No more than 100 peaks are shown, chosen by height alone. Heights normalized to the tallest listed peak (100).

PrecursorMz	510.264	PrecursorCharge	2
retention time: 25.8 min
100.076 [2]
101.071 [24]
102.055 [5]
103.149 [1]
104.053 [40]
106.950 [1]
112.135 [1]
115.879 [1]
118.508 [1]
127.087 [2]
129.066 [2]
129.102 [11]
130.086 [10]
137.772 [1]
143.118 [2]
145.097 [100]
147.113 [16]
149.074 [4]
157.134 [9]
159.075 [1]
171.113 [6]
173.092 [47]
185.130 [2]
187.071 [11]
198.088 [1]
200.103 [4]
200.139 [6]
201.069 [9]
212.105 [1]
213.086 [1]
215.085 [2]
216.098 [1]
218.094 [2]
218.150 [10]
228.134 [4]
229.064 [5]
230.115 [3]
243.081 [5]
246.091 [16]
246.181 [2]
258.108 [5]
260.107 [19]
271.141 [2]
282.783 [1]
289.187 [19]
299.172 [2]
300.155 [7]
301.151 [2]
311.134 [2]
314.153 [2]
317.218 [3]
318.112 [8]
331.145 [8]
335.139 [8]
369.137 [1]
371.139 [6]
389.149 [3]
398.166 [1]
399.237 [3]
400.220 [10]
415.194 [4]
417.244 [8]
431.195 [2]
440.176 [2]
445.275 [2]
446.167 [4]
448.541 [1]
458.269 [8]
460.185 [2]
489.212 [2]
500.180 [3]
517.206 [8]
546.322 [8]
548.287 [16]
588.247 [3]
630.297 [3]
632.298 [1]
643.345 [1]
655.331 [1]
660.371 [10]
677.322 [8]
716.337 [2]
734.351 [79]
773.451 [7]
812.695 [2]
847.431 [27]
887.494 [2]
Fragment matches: 101.071 is immonium Q, 102.055 is immonium E, 104.053 is immonium M, 129.102 is y1-H2O, 130.086 is y1-NH3, 143.118 is internal IG-CO, 145.097 is a2, 147.113 is y1, 157.134 is internal AI-CO, 159.075 is internal GE-CO, 171.113 is internal IG, 173.092 is b2, 185.130 is internal AI, 187.071 is internal GE, 200.103 is internal QA, 200.139 is y2-H2O, 218.150 is y2, 260.107 is internal MQ, 271.141 is internal QAA, 289.187 is y3, 300.155 is internal IGE, 318.112 is internal GEM, 331.145 is internal MQA, 371.139 is internal EMQ-H2O, 389.149 is internal EMQ, 399.237 is y4-H2O, 400.220 is y4-NH3, 417.244 is y4, 431.195 is internal IGEM, 446.167 is internal GEMQ, 460.185 is internal EMQA, 548.287 is y5, 716.337 is y7-H2O, 734.351 is y7, 847.431 is y8
Match: TAIGEMQAAK
Confidence: firm
PTMs: none
Calculated monoisotopic mass: 1018.5117 Da
Share of listed intensity explained: 75%

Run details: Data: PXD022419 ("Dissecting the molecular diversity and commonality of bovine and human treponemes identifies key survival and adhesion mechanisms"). Sample conditions: organism: Treponema pedis; material: cell pellet. Proteins were proteolysed with trypsin. Measurements were performed with Q Exactive as the instrument.